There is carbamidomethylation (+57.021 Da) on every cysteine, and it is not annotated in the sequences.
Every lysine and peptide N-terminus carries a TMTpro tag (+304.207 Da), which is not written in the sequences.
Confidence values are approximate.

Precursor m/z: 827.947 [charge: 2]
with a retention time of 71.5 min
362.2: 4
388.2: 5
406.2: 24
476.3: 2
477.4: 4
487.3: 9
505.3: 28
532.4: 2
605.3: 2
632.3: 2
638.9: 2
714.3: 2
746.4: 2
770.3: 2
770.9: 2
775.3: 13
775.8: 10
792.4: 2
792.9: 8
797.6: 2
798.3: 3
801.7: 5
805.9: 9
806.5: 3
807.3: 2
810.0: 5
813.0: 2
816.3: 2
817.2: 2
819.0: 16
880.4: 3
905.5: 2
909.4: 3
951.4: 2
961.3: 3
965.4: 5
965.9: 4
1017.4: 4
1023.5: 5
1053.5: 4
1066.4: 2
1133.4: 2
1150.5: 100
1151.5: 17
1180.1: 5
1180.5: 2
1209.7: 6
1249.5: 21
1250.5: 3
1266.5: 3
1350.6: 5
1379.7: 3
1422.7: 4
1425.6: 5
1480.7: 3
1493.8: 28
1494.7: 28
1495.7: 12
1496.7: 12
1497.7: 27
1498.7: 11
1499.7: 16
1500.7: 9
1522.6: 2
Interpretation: TVPGSGGYWGLTR [very high]
Modifications: only the fixed ones
Elemental formula: C69[13C]7H116N18[15N]2O21
Bond coverage: 9 of 12
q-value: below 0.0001
From protein: Beta-lactamase (KY5_2906c, A0A291Q913)
Position in protein: 160-172
Protein's organism: Streptomyces formicae
Ion assignments: b1 406.2, a2 477.4, b2-H2O 487.3, b2 505.3, y5 632.3, b5 746.4, precursor-H2O(2+) 819.0, y8 909.4, b8 1023.5, y10 1053.5, y11 1150.5, y11+i 1151.5, b9 1209.7, y12 1249.5, y12+i 1250.5, b10 1266.5, b11 1379.7, b12 1480.7

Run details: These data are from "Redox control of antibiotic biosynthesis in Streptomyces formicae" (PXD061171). The material is from Streptomyces formicae. Conditions of this sample: material: whole-cell biomass; medium: SFM agar; time: 5 days growth. The enzyme used for digestion was trypsin. MS2 spectra: CID, acquired on Orbitrap Eclipse. Fragment masses are of low resolution, good to about 0.5 m/z.